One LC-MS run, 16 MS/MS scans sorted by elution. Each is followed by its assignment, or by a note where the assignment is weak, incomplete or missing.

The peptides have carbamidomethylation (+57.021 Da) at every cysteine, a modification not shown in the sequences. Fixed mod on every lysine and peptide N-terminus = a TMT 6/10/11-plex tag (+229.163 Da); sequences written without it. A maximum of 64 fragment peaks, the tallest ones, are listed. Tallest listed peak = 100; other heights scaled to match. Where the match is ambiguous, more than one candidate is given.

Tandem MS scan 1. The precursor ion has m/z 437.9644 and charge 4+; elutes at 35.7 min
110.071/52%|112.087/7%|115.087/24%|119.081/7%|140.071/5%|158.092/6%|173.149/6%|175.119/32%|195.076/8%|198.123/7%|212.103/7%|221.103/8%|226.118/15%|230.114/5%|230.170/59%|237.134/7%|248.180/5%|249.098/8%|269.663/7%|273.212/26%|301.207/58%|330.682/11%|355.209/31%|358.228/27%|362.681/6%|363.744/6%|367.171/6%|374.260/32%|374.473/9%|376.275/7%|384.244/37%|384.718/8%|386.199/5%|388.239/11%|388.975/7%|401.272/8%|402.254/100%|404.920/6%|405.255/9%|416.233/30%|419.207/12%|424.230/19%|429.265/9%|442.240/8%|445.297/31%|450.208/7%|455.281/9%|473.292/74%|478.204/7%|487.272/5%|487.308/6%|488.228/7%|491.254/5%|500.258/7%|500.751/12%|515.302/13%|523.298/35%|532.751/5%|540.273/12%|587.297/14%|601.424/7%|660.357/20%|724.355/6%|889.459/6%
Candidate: ATAPQTQHVS[Phospho]PM[Oxidation]R
Conf.: 0.99
Other contenders: none
Elemental formula: C67[13C]4H119N21[15N]O25PS
Mass error: +0.3 ppm
Species: Homo sapiens
Measured neutral mass: 1747.828 Da
Residues the ladder does not order: P4-S10, P11-M12
Marked peaks: imm. H 110.07, imm. R-NH3 112.09, y1-NH3 158.09, y1 175.12, internal PQ-CO 198.12, internal QT-H2O 212.10, internal PQ 226.12, internal QT 230.11, tag ion 230.17, internal HV 237.13, a1 273.21, b1 301.21, y3-CH4SO 355.21, y6-H3PO4++ 362.68, internal TQH 367.17, a2 374.26, b2-H2O 384.24, b2 402.25, y3 419.21, a3 445.30, b3-H2O 455.28, b3 473.29, y4-H3PO4 488.23, y5-H3PO4 587.30, y6-H3PO4 724.36

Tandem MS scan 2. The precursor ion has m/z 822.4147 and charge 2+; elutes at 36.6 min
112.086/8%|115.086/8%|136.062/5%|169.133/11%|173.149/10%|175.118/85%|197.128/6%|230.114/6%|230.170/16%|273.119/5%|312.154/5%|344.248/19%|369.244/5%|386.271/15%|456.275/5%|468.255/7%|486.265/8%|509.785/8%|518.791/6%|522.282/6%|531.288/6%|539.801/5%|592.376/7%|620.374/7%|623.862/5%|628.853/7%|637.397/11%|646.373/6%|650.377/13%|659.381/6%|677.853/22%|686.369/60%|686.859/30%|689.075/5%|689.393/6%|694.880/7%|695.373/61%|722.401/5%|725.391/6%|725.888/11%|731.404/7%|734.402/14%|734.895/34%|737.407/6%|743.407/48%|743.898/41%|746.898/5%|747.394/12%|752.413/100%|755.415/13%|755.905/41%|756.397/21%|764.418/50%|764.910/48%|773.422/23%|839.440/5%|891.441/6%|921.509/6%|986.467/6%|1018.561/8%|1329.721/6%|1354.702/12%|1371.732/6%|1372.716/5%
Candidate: RSFSS[Phospho]QRPVDR
Conf.: 0.60
Other contenders: RSFS[Phospho]SQRPVDR (confidence 0.35)
Positional isomers that this scan does not fully resolve.
Species: Homo sapiens
Measured neutral mass: 1642.815 Da
Marked peaks (first sequence): imm. R-NH3 112.09, y1 175.12, tag ion 230.17, y2-NH3 273.12, internal PVD 312.15, b1 386.27, b2-NH3 456.28, y4-H2O 468.26, y4 486.27, a3 592.38, b3 620.37, b9-H3PO4++ 628.85, b9++ 677.85, b10-H3PO4++ 686.37, b4-H2O 689.39, y6-H2O 752.41, precursor-H3PO4++ 773.42, y7-H3PO4 839.44, b9 1354.70, b10-H3PO4 1371.73

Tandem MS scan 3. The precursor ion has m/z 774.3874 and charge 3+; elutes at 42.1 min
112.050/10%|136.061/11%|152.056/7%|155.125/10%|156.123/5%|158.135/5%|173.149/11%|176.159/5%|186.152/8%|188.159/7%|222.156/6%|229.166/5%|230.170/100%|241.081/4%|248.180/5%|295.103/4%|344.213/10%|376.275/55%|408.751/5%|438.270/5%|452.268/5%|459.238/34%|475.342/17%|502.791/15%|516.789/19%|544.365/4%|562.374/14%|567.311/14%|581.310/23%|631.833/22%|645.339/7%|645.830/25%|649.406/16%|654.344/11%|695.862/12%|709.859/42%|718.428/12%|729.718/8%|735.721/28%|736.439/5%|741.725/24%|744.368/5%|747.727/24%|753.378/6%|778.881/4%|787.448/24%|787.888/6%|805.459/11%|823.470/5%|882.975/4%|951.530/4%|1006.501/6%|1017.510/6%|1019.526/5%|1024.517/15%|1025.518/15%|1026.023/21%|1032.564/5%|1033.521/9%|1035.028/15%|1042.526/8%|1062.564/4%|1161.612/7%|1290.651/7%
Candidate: NDKSEEEQS[Phospho]SSSVK
Conf.: 0.75
Other contenders: NDKSEEEQSS[Phospho]SSVK (confidence 0.20)
Positional isomers that this scan does not fully resolve.
Species: Homo sapiens
Measured neutral mass: 2320.140 Da
Marked peaks (first sequence): tag ion 230.17, b1 344.21, y1 376.28, b3++ 408.75, b4++ 452.27, b2 459.24, y2 475.34, b5++ 516.79, y3-H2O 544.37, y3 562.37, b6++ 581.31, b7++ 645.83, y4 649.41, b8++ 709.86, y5-H2O 718.43, y5 736.44, precursor-H3PO4+++ 741.73, b9-H3PO4++ 744.37, b10-H3PO4++ 787.89, y6-H3PO4 805.46, y12-H3PO4++ 882.98, b5 1032.56, y8-H3PO4 1062.56, b6 1161.61, b7 1290.65

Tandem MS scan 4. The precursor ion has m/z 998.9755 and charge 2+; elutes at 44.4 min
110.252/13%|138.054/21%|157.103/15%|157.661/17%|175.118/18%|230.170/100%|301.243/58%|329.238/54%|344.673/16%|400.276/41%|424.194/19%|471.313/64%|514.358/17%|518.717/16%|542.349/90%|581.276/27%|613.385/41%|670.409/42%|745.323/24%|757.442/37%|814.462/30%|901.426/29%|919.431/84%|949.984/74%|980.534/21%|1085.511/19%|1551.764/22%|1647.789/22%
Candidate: VAAAAGSGPS[Phospho]PPGSPGHDR
Conf.: 0.80
Other contenders: VAAAAGSGPSPPGS[Phospho]PGHDR (confidence 0.15)
Positional isomers that this scan does not fully resolve.
Species: Homo sapiens
Measured neutral mass: 1995.936 Da
Marked peaks (first sequence): y1 175.12, tag ion 230.17, a1 301.24, b1 329.24, b2 400.28, b3 471.31, a4 514.36, b4 542.35, y5 581.28, b5 613.39, b6 670.41, b7 757.44, b8 814.46, y9-H2O 901.43, y9 919.43, precursor-H3PO4++ 949.98, b10-H3PO4 980.53, y11-H3PO4 1085.51

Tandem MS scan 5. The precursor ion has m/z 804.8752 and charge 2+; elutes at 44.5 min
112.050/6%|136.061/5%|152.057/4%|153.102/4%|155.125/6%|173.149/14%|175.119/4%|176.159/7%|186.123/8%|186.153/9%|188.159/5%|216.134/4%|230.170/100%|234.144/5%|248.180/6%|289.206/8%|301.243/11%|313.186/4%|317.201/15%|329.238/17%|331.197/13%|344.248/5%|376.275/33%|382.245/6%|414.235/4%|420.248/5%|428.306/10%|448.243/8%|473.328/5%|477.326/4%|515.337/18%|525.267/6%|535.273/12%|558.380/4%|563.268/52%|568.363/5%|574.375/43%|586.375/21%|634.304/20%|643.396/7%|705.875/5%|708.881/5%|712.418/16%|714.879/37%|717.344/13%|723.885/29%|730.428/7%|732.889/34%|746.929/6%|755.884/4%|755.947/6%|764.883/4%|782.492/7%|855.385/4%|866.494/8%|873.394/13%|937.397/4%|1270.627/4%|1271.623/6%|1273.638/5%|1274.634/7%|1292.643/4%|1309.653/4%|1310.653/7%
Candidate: SMDAM[Oxidation]SS[Phospho]PTK
Conf.: 0.90
Other contenders: SMDAM[Oxidation]S[Phospho]SPTK (confidence 0.05)
Positional isomers that this scan does not fully resolve.
Elemental formula: C57[13C]8H112N13[15N]2O25PS2
Mass error: +1.0 ppm
Species: Homo sapiens
Measured neutral mass: 1607.736 Da
Residues the ladder does not order: M5-S7
Marked peaks (first sequence): tag ion 230.17, a1 289.21, b1 317.20, y1 376.28, a2 420.25, b2 448.24, y2 477.33, a3 535.27, b3 563.27, y3 574.38, b4 634.30, y4-H3PO4 643.40, b5-CH4SO 717.34, y5-H3PO4 730.43, precursor-H3PO4++ 755.88, b7-H3PO4 937.40

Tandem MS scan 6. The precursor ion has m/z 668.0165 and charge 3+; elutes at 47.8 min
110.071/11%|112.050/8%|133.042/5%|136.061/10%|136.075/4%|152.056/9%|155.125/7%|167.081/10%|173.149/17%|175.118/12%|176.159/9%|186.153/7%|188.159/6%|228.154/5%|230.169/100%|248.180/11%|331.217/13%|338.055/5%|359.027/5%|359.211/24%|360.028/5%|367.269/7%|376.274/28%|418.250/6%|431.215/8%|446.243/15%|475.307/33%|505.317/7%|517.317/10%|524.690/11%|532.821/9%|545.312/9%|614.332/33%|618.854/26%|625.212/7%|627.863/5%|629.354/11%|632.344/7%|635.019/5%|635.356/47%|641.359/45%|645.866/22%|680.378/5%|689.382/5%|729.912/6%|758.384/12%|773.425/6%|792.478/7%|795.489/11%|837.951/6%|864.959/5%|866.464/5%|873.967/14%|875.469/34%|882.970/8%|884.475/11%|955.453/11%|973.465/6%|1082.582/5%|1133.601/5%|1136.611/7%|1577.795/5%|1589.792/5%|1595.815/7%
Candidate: ESVS[Phospho]PEDSEKK
Conf.: 0.99
Other contenders: none
Elemental formula: C74[13C]12H144N16[15N]3O32P
Mass error: +0.0 ppm
Species: Homo sapiens
Measured neutral mass: 2001.028 Da
Residues the ladder does not order: P5-E6, S8-E9
Marked peaks: tag ion 230.17, a1 331.22, b1 359.21, y2++ 367.27, y1 376.27, a2 418.25, b2 446.24, y4++ 475.31, a3 517.32, y5++ 532.82, b3 545.31, b4-H3PO4 614.33, precursor-H3PO4+++ 635.36, y7++ 645.87, y8-H3PO4++ 680.38, y9-H3PO4++ 729.91, y10-H3PO4++ 773.43, b7-H3PO4 955.45

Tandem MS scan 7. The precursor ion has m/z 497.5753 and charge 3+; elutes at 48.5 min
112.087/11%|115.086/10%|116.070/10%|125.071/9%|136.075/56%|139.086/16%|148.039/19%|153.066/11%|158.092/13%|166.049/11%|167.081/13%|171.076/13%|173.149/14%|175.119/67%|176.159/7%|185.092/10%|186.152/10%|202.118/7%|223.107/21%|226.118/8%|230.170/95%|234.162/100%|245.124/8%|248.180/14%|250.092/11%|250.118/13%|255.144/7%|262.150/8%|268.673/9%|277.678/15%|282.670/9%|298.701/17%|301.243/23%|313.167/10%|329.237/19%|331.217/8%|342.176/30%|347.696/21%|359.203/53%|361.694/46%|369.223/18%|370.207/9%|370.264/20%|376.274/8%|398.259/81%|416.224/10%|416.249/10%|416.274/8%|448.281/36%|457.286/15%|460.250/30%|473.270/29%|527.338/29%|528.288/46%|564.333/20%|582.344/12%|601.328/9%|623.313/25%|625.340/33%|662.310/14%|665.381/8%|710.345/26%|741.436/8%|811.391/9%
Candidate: VS[Phospho]PSTSYTPSR
Conf.: 0.90
Other contenders: VSPS[Phospho]TSYTPSR (confidence 0.05)
Positional isomers that this scan does not fully resolve.
Elemental formula: C58[13C]4H101N15[15N]O24P
Mass error: +1.6 ppm
Species: Homo sapiens
Measured neutral mass: 1489.704 Da
Residues the ladder does not order: S2-S4
Marked peaks (first sequence): imm. R-NH3 112.09, imm. Y 136.08, y1-NH3 158.09, y1 175.12, tag ion 230.17, y2-NH3 245.12, y2 262.15, a1 301.24, b1 329.24, y3-NH3 342.18, y3 359.20, b2-H3PO4 398.26, y4 460.25, b4-H3PO4 582.34, y5 623.31, b4-H2O 662.31, y6 710.35, y7 811.39

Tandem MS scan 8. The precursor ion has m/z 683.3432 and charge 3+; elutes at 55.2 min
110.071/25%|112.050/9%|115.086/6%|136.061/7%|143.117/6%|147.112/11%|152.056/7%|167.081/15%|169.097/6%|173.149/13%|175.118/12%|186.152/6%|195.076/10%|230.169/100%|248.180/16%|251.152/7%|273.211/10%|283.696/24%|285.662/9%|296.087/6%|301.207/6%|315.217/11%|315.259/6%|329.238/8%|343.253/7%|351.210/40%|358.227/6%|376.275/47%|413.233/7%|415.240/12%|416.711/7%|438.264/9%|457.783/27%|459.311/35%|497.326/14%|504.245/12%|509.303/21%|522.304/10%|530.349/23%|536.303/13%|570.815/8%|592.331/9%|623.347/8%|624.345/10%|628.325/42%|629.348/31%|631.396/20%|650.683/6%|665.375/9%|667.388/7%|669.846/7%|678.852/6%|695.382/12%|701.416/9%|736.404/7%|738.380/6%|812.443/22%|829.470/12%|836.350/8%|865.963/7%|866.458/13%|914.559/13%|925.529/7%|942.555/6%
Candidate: LRSDAGLES[Phospho]DTAM[Oxidation]K
Conf.: 0.99
Other contenders: none
Elemental formula: C76[13C]8H145N20[15N]2O32PS
Mass error: +0.7 ppm
Species: Homo sapiens
Measured neutral mass: 2047.008 Da
Residues the ladder does not order: R2-D4, A5-G6, S9-M13
Marked peaks: tag ion 230.17, a1 315.26, b1 343.25, b4++ 351.21, y1 376.28, b6++ 415.24, y2-CH4SO 459.31, y3-CH4SO 530.35, b8++ 536.30, b9-H3PO4++ 570.82, b10-H3PO4++ 628.33, y4-CH4SO 631.40, precursor-H3PO4+++ 650.68, b11-H3PO4++ 678.85, b4 701.42, b6-NH3 812.44, b6 829.47, a7 914.56, b7-NH3 925.53, b7 942.56

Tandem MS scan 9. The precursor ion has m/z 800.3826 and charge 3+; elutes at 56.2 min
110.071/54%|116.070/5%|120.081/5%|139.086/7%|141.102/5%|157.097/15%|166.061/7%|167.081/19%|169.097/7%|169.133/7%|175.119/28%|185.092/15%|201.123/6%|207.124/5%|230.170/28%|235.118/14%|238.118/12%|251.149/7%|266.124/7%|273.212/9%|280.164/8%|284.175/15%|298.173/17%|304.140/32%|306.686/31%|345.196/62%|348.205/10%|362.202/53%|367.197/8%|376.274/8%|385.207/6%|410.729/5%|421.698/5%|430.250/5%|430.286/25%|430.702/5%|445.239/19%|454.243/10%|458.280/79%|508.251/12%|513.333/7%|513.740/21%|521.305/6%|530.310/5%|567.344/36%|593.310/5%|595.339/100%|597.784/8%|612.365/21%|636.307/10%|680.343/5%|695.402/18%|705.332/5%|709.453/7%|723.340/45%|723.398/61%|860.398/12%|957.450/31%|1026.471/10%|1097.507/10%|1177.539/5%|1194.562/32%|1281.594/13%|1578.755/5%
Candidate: DLHQPSLSPAS[Phospho]PHSQGFER
Conf.: 0.99
Other contenders: none
Elemental formula: C98[13C]4H157N29[15N]O35P
Mass error: -0.4 ppm
Species: Homo sapiens
Measured neutral mass: 2398.126 Da
Residues the ladder does not order: L7-S11, G16-E18
Marked peaks: imm. H 110.07, imm. F 120.08, internal PA-CO 141.10, internal PS-CO 157.10, internal PS-H2O 167.08, internal PA 169.10, y1 175.12, internal PS 185.09, internal SL 201.12, internal PH-CO 207.12, tag ion 230.17, internal PH 235.12, internal LH 251.15, internal HQ 266.12, b3++ 298.17, b1 345.20, b4++ 362.20, internal PSLS 385.21, b5++ 410.73, y7-H2O++ 421.70, a2 430.29, y7++ 430.70, b6-H2O++ 445.24, b6++ 454.24, b2 458.28, y4 508.25, y9-H3PO4++ 513.74, a3 567.34, b3 595.34, y11-H3PO4++ 597.78, y5 636.31, a4 695.40, y6-H2O 705.33, y6 723.34, b4 723.40, y7 860.40, y8 957.45, y9-H3PO4 1026.47, y10-H3PO4 1097.51, y11-H3PO4 1194.56, y12-H3PO4 1281.59, y15-H3PO4 1578.76

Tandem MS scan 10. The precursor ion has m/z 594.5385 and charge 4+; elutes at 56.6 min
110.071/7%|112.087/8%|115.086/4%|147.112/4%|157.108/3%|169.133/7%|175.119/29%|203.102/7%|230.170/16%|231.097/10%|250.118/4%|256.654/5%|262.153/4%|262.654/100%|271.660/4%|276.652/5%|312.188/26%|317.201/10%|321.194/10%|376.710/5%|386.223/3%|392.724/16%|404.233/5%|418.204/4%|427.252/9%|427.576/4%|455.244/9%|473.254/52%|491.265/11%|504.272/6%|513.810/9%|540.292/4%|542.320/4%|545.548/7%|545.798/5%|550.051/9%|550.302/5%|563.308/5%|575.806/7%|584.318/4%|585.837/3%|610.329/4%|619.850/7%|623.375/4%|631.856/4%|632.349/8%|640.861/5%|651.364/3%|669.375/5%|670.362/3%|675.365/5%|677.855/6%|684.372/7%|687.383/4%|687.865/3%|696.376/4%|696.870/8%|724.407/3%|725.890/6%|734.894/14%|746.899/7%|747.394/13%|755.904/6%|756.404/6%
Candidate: SSS[Phospho]PVTELASRS[Phospho]PIRQDR
Conf.: 0.75
Other contenders: SSS[Phospho]PVTELAS[Phospho]RSPIRQDR (confidence 0.15)
Positional isomers that this scan does not fully resolve.
Species: Homo sapiens
Measured neutral mass: 2374.125 Da
Marked peaks (first sequence): imm. R-NH3 112.09, y1-H2O 157.11, y1 175.12, tag ion 230.17, y6+++ 262.15, b1 317.20, b2-H2O 386.22, y6++ 392.72, b2 404.23, y3 418.20, b3-H3PO4 473.25, y10-H3PO4++ 584.32, internal PIRQD 610.33, y11-H3PO4++ 640.86, b5-H3PO4 669.38, y5-NH3 670.36, y5 687.38, y13-H3PO4++ 755.90, y13-H3PO4++ isotope 756.40

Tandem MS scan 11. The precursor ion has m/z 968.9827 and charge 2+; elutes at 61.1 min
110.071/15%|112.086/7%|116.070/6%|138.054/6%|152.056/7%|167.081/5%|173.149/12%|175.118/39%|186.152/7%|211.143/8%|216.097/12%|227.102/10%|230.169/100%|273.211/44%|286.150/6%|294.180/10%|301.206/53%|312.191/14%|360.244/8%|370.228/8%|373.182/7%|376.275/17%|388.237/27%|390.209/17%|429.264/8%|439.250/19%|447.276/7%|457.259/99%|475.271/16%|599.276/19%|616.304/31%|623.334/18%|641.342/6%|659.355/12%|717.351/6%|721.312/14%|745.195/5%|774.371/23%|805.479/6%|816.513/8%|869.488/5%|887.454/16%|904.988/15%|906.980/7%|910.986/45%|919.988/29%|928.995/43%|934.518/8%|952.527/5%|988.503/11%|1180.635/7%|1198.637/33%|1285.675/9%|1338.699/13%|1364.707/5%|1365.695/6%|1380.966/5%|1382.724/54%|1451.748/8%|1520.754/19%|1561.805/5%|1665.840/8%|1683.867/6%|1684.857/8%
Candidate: ASS[Phospho]PSPLTIGTPESQR
Conf.: 0.99
Other contenders: none
Elemental formula: C76[13C]4H135N21[15N]O31P
Mass error: +0.1 ppm
Species: Homo sapiens
Measured neutral mass: 1935.951 Da
Residues the ladder does not order: P6-L7, P12-E13, S14-Q15
Marked peaks: imm. R-NH3 112.09, y1 175.12, internal PL 211.14, internal SQ 216.10, internal PE 227.10, tag ion 230.17, a1 273.21, y2-NH3 286.15, internal PLT-H2O 294.18, b1 301.21, internal PLT 312.19, a2 360.24, b2-H2O 370.23, y3-NH3 373.18, b2 388.24, y3 390.21, b3-H3PO4 457.26, y5-NH3 599.28, y5 616.30, b5-H3PO4 641.34, y6 717.35, b5-H2O 721.31, y7 774.37, y8 887.45, precursor-H3PO4++ 919.99, b8-H3PO4 952.53, y9 988.50, y11-H2O 1180.64, y11 1198.64, y12 1285.68, y13-H2O 1364.71, y13-NH3 1365.70, y13 1382.72, y14-H3PO4 1451.75

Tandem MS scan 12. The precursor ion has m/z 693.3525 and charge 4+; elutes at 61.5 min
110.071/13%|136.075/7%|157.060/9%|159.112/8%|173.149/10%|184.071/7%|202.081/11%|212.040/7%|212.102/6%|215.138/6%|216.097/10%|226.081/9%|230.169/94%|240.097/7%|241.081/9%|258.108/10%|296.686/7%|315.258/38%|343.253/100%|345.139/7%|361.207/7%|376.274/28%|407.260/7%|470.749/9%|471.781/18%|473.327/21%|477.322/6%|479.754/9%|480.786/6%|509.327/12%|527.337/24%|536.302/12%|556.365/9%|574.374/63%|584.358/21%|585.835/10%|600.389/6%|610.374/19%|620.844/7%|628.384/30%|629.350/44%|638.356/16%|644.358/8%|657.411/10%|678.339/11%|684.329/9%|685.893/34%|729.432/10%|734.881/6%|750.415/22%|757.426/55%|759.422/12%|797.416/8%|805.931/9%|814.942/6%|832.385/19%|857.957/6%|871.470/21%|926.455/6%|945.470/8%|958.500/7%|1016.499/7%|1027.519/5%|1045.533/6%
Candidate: IPSTENSSQEISVEERT[Phospho]PTK
Conf.: 0.99
Other contenders: none
Elemental formula: C108[13C]8H195N28[15N]2O45P
Mass error: -1.1 ppm
Species: Homo sapiens
Measured neutral mass: 2769.381 Da
Residues the ladder does not order: P2-S3, Q9-E10, S12-T17
Marked peaks: internal NS-H2O 184.07, internal NS 202.08, internal SQ 216.10, tag ion 230.17, internal QE-H2O 240.10, internal QE 258.11, a1 315.26, b1 343.25, internal TEN 345.14, y1 376.27, y5-H3PO4++ 407.26, y6-H3PO4++ 471.78, y2 477.32, b3-H2O 509.33, b3 527.34, y7-H3PO4++ 536.30, y3-H2O 556.37, y3 574.37, y8-H3PO4++ 585.84, a4 600.39, b4-H2O 610.37, b4 628.38, y9-H3PO4++ 629.35, y4-H3PO4 657.41, y9++ 678.34, y10-H3PO4++ 685.89, a5 729.43, y10++ 734.88, y11-H3PO4++ 750.42, b5 757.43, y13-H3PO4++ 857.96, b6 871.47, b7 958.50, b8-H2O 1027.52, b8 1045.53

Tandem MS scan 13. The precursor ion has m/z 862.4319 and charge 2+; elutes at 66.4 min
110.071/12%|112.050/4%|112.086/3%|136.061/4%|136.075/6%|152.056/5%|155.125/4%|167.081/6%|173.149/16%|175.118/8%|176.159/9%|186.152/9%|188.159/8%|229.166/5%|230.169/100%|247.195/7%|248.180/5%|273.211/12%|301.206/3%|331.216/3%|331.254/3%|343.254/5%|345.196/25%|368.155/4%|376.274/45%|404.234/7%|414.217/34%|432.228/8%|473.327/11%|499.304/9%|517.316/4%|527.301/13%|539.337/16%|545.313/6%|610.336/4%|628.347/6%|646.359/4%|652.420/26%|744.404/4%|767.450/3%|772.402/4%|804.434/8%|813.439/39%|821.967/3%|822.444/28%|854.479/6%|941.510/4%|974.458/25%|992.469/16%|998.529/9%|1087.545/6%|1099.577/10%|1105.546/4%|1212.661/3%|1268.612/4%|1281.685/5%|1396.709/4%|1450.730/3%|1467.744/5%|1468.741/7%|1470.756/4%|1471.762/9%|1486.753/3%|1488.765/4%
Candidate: DS[Phospho]LTGSSDLYK
Conf.: 0.80
Other contenders: DSLT[Phospho]GSSDLYK (confidence 0.20)
Positional isomers that this scan does not fully resolve.
Species: Homo sapiens
Measured neutral mass: 1722.849 Da
Marked peaks (first sequence): imm. Y 136.08, tag ion 230.17, b1 345.20, y1 376.27, b2-H3PO4 414.22, b3-H3PO4 527.30, y2 539.34, b4-H3PO4 628.35, y3 652.42, y4 767.45, b6-H3PO4 772.40, precursor-H3PO4++ 813.44, y5 854.48, y6 941.51, b8-H3PO4 974.46, y7 998.53, b9-H3PO4 1087.55, y8 1099.58, y9 1212.66, y10-H3PO4 1281.69

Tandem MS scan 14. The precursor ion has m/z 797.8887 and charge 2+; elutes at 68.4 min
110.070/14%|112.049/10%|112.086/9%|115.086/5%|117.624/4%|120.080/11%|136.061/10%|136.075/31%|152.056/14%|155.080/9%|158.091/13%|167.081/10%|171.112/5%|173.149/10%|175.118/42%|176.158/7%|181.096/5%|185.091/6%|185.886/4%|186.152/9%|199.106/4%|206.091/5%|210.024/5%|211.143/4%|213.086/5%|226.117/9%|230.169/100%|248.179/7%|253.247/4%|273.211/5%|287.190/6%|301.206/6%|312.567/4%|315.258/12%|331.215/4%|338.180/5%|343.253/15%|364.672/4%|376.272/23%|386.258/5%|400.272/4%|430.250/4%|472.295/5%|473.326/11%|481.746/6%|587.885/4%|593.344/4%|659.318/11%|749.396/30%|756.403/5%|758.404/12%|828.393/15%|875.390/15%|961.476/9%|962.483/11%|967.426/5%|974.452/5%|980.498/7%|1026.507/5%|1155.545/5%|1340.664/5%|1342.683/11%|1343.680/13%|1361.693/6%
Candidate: IEEGT[Phospho]YGVVYR
Conf.: 0.98
Other contenders: none
Elemental formula: C66[13C]4H109N15[15N]O24P
Mass error: -0.9 ppm
Measured neutral mass: 1593.763 Da
Residues the ladder does not order: E3-T5, G7-V9
Marked peaks: imm. R-NH3 112.09, imm. Y 136.08, y1-NH3 158.09, y1 175.12, tag ion 230.17, a1 315.26, y2 338.18, b1 343.25, b2 472.30, y5 593.34, y6 756.40, b7-H3PO4 961.48, b7-H3PO4 isotope 962.48

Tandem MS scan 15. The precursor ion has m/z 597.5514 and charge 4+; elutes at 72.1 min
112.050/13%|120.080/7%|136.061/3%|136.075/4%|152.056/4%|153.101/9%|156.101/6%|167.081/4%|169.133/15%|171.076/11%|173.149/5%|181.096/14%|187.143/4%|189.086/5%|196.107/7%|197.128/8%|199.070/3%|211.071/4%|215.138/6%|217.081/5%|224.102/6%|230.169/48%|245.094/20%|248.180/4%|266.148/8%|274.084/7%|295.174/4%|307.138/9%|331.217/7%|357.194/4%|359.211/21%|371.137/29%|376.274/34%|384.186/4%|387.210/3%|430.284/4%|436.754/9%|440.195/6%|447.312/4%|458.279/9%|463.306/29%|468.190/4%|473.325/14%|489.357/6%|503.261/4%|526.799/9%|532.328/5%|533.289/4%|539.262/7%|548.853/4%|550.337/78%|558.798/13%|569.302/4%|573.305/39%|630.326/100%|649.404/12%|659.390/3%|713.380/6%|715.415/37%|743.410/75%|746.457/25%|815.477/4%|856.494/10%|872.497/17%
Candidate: EVDGLLTSEPM[Oxidation]GS[Phospho]PVSSK
Conf.: 0.99
Other contenders: none
Elemental formula: C93[13C]8H170N21[15N]2O38PS
Mass error: +0.9 ppm
Species: Homo sapiens
Measured neutral mass: 2386.176 Da
Residues the ladder does not order: T7-S13
Marked peaks: internal PV-CO 169.13, internal TS-H2O 171.08, internal LT-CO 187.14, internal TS 189.09, internal PV 197.13, internal SE-H2O 199.07, internal LT 215.14, internal SE 217.08, tag ion 230.17, internal PM[Oxidation] 245.09, a1 331.22, b1 359.21, y1 376.27, a2 430.28, y7-H3PO4++ 436.75, b2 458.28, y2 463.31, y3-H2O 532.33, y3 550.34, y9-H3PO4++ 558.80, b3 573.31, b4 630.33, y4 649.40, a5 715.42, b5 743.41, y5 746.46, y6-H3PO4 815.48, b6 856.49, y7-H3PO4 872.50

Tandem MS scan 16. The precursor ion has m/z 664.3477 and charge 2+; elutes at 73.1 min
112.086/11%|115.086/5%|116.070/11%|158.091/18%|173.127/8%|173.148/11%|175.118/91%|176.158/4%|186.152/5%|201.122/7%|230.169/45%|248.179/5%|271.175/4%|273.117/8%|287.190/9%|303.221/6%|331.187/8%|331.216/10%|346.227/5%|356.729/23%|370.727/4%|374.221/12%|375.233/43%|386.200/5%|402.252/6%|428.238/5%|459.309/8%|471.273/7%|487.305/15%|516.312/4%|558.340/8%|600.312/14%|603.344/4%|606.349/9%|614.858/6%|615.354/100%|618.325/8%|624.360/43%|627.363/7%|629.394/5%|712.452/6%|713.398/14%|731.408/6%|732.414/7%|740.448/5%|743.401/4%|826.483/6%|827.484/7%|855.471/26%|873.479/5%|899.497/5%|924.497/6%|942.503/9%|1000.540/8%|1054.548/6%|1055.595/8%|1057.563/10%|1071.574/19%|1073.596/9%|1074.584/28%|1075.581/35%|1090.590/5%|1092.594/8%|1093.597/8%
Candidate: GSLAS[Phospho]LDSLR
Conf.: 0.99
Other contenders: none
Elemental formula: C50[13C]4H96N14[15N]O21P
Mass error: +4.6 ppm
Species: Homo sapiens
Measured neutral mass: 1326.681 Da
Residues the ladder does not order: L6-D7, S8-L9
Marked peaks: imm. R-NH3 112.09, y1-NH3 158.09, internal SL-CO 173.13, y1 175.12, internal SL 201.12, tag ion 230.17, y2-NH3 271.18, b1 287.19, a2 346.23, b2 374.22, y3 375.23, a3 459.31, b3 487.31, b4 558.34, y5 603.34, precursor-H3PO4++ 615.35, b5-H3PO4 627.36, b6-H3PO4 740.45, y7-H3PO4 743.40, b7-H3PO4 855.47, b8-H3PO4 942.50, b9-H3PO4 1055.60

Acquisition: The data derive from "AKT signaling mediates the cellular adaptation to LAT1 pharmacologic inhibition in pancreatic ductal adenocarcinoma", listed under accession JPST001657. The sample was prepared from Homo sapiens. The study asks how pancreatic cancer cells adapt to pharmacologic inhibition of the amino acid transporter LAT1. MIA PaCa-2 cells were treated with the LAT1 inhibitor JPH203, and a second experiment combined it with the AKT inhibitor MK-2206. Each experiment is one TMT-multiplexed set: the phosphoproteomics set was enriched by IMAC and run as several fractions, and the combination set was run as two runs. The peptides come from proteins digested with trypsin. Acquisition instrument: Q Exactive.